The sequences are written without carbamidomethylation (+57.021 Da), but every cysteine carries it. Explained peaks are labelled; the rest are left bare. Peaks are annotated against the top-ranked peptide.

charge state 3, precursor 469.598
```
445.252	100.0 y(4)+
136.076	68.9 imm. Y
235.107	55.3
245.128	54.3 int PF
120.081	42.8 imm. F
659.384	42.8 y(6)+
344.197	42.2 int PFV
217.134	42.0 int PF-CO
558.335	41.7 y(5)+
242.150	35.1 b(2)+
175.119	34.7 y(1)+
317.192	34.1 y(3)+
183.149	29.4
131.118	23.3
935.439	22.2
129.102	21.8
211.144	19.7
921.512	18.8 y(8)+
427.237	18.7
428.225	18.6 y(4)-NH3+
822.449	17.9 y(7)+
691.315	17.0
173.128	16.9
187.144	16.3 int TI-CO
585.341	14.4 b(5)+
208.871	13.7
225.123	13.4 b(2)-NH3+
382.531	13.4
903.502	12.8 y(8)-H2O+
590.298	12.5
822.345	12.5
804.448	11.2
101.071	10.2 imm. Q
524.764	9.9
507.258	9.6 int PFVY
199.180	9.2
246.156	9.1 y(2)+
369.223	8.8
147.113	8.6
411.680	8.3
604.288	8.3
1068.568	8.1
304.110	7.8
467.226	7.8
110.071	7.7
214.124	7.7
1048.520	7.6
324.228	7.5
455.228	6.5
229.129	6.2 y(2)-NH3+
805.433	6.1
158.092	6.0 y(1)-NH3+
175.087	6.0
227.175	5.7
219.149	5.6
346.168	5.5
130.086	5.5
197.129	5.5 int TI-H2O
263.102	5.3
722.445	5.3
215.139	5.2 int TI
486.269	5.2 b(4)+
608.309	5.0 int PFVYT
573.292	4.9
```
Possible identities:
1. IQPFVYTIQAAR (prob. 0.99)
Modifications: none | Monoisotopic mass: 1405.7718 Da | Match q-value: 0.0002 | Measured neutral mass: 1405.772 Da
Another precursor seems to contribute: DFPLLMSHYER (3+), giving b(2)+ 263.10; y(3)+ 467.23; y(4)+ 604.29; y(5)+ 691.32; y(7)+ 935.44; y(8)+ 1048.52

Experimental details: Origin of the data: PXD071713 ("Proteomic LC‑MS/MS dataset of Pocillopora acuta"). The specimen is from Pocillopora acuta. Sample details: material: whole larvae (pool of 10); time: planula larva. Peptides were generated by digestion with trypsin. Data were collected with HCD fragmentation on Q Exactive HF.